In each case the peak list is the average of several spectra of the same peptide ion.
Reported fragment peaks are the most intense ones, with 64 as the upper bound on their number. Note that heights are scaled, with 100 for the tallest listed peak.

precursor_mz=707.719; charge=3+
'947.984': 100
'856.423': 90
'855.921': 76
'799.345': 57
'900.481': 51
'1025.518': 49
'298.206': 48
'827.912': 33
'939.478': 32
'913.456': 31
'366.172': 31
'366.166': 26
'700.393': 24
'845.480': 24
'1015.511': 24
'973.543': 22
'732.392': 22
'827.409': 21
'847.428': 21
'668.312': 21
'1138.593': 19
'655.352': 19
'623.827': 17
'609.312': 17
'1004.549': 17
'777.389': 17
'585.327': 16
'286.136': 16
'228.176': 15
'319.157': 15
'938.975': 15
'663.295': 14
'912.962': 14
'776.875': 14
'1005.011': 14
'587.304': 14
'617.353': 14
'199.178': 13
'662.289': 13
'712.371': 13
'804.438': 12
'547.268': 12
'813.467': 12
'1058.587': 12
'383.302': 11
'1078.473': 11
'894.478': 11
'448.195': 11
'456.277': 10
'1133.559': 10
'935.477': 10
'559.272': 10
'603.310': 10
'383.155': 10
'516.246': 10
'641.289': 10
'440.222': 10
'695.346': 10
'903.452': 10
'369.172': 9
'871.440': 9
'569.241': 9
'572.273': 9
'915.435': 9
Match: IIALGTEDGLILLHDVEN[Deamidated]GK
Conf.: 99%
Elemental formula: C94H157N23O32
Calculated monoisotopic mass: 2120.1365 Da
Explained intensity: 54%
Backbone bonds with an ion: 13 of 19
Stretches of unproven order: D8-L10, N18-K20
Peak identities: y(3) = 319.157 | y(4) = 448.195 | y(5) = 547.268 | y(6) = 662.289 | y(7) = 799.345 | y(9) = 1025.518 | y(10) = 1138.593 | y(13)²⁺ = 712.371 | y(14)²⁺ = 776.875 | y(15)²⁺ = 827.409 | y(16)²⁺ = 855.921 | y(18)²⁺ = 947.984 | b(3) = 298.206 | y(11)-H2O²⁺ = 617.353 | y(16)-NH3²⁺ = 847.428 | y(17)-H2O²⁺ = 903.452 | y(18)-H2O²⁺ = 938.975 | y(18)-NH3²⁺ = 939.478 | a(2) = 199.178 | int DGL = 286.136 | int LHD = 366.172 | y(14)²⁺ M+1 = 777.389 | y(15)²⁺ M+1 = 827.912 | y(16)²⁺ M+1 = 856.423

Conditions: organism=Zea mays. Fragmentation = CID.